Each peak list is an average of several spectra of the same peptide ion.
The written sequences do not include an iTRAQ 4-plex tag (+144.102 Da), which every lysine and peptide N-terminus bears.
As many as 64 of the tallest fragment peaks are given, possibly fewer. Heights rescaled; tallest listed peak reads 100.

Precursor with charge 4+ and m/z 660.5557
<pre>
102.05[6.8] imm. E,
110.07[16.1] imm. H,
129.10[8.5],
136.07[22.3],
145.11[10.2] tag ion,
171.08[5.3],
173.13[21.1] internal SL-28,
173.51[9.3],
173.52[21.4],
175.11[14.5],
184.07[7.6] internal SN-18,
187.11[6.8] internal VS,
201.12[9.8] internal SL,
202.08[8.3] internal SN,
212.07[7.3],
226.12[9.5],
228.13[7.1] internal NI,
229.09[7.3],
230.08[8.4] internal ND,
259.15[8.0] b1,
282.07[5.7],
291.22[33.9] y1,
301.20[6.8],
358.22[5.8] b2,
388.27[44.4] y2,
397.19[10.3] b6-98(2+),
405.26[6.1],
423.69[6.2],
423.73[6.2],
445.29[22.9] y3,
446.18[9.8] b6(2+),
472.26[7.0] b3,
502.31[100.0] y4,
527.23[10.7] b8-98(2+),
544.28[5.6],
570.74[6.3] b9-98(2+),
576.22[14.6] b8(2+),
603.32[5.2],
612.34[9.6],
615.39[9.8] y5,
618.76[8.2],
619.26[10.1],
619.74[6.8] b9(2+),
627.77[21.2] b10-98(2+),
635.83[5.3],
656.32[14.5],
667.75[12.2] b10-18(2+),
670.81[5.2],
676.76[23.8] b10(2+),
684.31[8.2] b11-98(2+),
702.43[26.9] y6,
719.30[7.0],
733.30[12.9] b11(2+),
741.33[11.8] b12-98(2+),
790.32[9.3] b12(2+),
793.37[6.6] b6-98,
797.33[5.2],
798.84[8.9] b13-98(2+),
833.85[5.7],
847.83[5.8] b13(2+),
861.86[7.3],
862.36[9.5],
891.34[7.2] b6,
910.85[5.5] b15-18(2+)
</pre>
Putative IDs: {"NVNS[+79.9663]DHMESNINDSGVSLGGPK": "confident"}
Chemical formula: C99[13C]6H172N31[15N]2O42PS
Share of listed intensity explained: 70%
Order taken from the database: S4-H6, M7-E8, S14-V16

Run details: This sample is of Plasmodium falciparum origin. Dissociation method: HCD.